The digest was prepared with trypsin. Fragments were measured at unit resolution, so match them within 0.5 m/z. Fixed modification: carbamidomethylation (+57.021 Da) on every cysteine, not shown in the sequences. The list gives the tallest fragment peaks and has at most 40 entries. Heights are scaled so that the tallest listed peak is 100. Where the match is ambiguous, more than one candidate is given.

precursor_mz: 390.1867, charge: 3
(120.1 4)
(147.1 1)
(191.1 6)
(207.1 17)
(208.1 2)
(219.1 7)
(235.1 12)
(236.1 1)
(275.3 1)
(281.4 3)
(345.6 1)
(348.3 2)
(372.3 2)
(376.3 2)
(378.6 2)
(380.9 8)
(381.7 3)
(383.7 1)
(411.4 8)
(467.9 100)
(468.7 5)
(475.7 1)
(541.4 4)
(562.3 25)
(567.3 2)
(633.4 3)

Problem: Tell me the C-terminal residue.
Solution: The residue is lysine (K).

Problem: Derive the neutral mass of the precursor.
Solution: The expression (m/z − 1.00728) × 3 evaluates to 1167.538 Da.

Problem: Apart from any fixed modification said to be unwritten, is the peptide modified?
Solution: The answer is no.

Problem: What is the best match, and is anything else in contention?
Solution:
#1 SFLMEYHNK (confidence 99%)

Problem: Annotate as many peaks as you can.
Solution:
- 281.4: y4 2+
- 411.4: y6 2+ +ME
- 467.9: y7 2+ +L
- 541.4: y8 2+ +F
- 235.1: b2 +SF
- 207.1: a2
- 120.1: imm F

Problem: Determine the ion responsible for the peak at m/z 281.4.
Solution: The ion y4 2+ accounts for m/z 281.4: the last 4 residues (YHNK), charge 2+.

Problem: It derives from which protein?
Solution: Sorting nexin (CGI_10006896, K1PEW1), residues 216 to 224.

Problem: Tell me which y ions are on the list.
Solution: y4, y6, y7 and y8.

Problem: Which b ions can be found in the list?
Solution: b2.